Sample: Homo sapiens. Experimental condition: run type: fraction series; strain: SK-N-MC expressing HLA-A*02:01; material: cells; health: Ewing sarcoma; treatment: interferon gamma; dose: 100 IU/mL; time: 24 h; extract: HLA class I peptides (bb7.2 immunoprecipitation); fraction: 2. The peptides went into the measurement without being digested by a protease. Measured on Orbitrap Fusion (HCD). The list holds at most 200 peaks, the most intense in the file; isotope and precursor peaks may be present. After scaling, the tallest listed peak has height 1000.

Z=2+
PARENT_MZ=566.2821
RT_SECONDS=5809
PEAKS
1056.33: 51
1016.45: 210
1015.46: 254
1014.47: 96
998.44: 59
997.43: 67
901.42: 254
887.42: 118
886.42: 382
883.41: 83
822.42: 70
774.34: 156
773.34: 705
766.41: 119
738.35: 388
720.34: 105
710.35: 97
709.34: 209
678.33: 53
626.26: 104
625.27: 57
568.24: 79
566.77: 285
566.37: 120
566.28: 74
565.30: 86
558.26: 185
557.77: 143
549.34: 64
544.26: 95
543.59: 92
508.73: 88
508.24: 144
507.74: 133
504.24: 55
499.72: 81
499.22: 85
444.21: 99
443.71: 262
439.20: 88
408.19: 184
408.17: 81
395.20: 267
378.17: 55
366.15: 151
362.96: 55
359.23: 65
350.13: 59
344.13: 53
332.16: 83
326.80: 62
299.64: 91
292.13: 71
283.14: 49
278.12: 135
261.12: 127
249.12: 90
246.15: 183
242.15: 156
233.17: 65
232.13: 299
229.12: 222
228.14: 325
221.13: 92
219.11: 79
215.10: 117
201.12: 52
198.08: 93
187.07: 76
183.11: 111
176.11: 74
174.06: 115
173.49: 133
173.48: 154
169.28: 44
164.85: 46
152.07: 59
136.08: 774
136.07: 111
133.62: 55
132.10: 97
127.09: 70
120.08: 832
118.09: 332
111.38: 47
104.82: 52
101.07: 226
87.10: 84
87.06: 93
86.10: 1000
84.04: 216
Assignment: FAM(+15.99)PYFIQV
Conf.: secure
Lower-ranked matches: none in contention
Modified residues: oxidation on M3
Molecular formula: C56H78N10O13S
Neutral mass: 1130.550 Da
Order taken from the database: F1-A2, P4-F6
Fragment ions:
- immonium Q-NH3, 84.04
- immonium L/I, 86.10
- immonium L/I M+1, 87.10
- immonium Q, 101.07
- y1+, 118.09
- immonium F, 120.08
- immonium Y, 136.08
- b2+, 219.11
- y2-H2O+, 228.14
- y2-NH3+, 229.12
- internal IQ, 242.15
- y2+, 246.15
- internal PY, 261.12
- y3+, 359.23
- b3+, 366.15
- internal PYF, 408.19
- parent-NH3++, 557.77
- b6-CH4SO+, 709.34
- y6+, 766.41
- b6+, 773.34
- b6+ M+1, 774.34
- b7-CH4SO+, 822.42
- b7+, 886.42
- b7+ M+1, 887.42